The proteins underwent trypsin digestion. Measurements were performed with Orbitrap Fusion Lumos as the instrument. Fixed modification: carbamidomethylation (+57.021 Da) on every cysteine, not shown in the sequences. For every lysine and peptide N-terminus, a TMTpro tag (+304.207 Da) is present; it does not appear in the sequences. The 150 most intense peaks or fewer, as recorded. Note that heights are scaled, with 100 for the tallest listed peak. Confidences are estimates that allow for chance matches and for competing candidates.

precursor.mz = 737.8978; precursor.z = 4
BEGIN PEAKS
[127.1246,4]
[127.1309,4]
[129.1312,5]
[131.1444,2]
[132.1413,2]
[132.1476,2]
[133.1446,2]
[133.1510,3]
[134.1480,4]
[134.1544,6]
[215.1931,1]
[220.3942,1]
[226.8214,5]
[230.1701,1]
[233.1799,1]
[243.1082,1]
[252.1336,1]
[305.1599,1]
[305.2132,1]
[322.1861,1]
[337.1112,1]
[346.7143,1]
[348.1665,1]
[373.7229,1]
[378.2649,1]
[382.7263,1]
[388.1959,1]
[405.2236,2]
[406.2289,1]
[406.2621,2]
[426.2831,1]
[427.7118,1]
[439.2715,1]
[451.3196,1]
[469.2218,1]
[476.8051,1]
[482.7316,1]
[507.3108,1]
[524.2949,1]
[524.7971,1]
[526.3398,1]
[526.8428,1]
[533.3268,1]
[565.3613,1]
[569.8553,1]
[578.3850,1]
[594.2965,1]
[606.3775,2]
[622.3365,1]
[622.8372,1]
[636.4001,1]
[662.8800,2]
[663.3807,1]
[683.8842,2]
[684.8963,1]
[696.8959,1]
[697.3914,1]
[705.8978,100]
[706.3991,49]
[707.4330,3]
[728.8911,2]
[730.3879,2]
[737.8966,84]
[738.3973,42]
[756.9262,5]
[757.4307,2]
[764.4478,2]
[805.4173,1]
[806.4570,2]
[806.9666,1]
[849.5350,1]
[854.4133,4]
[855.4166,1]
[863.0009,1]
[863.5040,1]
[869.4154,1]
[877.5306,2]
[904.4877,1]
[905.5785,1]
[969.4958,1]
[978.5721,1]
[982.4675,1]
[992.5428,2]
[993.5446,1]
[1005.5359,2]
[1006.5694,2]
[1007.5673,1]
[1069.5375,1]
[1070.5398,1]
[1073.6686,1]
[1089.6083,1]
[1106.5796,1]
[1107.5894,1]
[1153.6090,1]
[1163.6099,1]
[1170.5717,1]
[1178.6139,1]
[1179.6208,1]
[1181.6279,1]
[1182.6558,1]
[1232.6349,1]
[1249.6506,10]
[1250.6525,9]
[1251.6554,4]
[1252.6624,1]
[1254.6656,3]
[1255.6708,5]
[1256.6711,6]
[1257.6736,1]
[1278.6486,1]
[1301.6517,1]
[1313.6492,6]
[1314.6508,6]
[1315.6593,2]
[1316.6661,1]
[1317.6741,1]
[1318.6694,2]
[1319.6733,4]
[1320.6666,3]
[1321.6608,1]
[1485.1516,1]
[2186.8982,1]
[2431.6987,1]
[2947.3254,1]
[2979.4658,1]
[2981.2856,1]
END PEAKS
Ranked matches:
#1 GKGTVSTESGVLNQQPYGFNTR	60%
Observed mass: 2947.562 Da
Assigned peaks:
reporter 127.1246
reporter 127.1309
reporter 129.1312
reporter 131.1444
reporter 132.1413
reporter 132.1476
reporter 133.1446
reporter 133.1510
reporter 134.1480
reporter 134.1544
cleaved tag 305.2132
b3++ 426.2831
y7++ 427.7118
b4++ 476.8051
y8-H2O++ 482.7316
b5++ 526.3398
b5++ isotope 526.8428
b6++ 569.8553
y5 594.2965
b8++ 684.8963
precursor++++ 737.8966
b10++ 756.9262
b10++ isotope 757.4307
b11++ 806.4570
y7 854.4133
y7 isotope 855.4166
b12++ 863.0009
b12++ isotope 863.5040
y8 982.4675